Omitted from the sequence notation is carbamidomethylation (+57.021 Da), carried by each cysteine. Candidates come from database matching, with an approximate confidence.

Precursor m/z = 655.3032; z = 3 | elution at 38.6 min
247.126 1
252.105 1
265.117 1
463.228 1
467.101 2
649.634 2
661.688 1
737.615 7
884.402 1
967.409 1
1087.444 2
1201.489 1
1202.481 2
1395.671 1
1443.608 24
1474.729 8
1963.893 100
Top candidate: HNTPCGAATGIDHGDALEK, 0.60
Measured neutral mass: 1962.888 Da
Ion assignments: {"252.105": "b2", "649.634": "prec-NH3 3+", "884.402": "y8", "967.409": "b10", "1963.893": "prec"}

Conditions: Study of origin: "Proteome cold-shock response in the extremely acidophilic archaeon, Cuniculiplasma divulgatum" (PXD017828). The sample under study is from Cuniculiplasma divulgatum. The sample: strain: S5 (JCM 30642T); material: cells; medium: modified DSMZ medium 88. The proteins had been digested by trypsin.